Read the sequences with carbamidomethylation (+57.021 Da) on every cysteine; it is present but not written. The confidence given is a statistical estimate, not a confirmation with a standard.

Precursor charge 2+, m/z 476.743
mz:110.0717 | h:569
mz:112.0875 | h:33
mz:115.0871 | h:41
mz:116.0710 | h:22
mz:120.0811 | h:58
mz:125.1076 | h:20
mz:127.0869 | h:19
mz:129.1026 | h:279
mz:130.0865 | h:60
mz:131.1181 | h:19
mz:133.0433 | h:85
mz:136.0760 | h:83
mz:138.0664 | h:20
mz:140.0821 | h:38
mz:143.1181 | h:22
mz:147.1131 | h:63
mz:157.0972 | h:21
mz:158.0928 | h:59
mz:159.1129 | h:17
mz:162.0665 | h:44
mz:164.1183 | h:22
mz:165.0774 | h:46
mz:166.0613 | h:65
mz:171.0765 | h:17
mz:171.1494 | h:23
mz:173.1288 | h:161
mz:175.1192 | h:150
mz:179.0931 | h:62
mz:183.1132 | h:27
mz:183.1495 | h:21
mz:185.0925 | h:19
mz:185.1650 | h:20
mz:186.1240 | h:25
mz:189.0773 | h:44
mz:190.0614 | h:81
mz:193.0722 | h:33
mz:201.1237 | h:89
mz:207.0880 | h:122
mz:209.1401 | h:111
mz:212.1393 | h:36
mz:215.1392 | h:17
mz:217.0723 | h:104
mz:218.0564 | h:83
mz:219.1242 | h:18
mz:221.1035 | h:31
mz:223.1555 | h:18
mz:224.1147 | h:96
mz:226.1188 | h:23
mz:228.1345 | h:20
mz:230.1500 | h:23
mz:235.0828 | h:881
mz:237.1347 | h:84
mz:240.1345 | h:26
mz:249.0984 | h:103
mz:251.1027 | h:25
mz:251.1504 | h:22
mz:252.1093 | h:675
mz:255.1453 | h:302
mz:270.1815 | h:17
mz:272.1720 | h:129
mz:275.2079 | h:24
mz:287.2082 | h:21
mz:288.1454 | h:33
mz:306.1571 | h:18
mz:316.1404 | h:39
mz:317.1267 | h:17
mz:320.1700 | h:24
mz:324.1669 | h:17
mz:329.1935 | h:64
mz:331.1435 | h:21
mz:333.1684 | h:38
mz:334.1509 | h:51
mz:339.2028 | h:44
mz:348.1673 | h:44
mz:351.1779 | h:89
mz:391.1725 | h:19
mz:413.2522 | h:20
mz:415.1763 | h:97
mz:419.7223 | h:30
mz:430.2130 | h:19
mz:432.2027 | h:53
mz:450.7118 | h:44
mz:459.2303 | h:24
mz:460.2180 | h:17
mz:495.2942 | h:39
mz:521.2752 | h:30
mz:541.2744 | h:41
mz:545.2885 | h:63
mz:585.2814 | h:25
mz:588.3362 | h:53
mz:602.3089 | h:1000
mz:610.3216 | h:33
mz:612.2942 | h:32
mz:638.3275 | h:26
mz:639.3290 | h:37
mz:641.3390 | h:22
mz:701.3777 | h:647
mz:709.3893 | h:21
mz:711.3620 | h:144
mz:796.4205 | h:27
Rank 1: NHVGLCPR
Confidence in the match: 99%
Explained intensity: 66%; Backbone bonds with an ion: 7 of 7; From protein: Pulmonary surfactant-associated protein B (Sftpb, P50405); Location: 137-144; Order taken from the database: none
Peak identities: 175.1192 is y1, 272.1720 is y2, 432.2027 is y3, 545.2885 is y4, 602.3089 is y5, 701.3777 is y6, 419.7223 is y7++, 252.1093 is b2, 351.1779 is b3, 158.0928 is y1-NH3, 255.1453 is y2-NH3, 415.1763 is y3-NH3, 585.2814 is y5-NH3, 235.0828 is b2-NH3, 333.1684 is b3-H2O, 334.1509 is b3-NH3, 391.1725 is b4-NH3, 224.1147 is a2, 129.1026 is int(VG-CO), 157.0972 is int(VG), 209.1401 is int(HV-CO), 237.1347 is int(HV), 270.1815 is int(VGL), 331.1435 is int(GLC), 430.2130 is int(VGLC), 110.0717 is immonium H, 112.0875 is immonium R-NH3, 133.0433 is immonium C(cam)

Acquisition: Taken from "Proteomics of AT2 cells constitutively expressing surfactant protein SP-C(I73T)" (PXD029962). Sample origin: Mus musculus. The digestion used trypsin. Acquisition details: instrument Q Exactive HF, fragmentation HCD.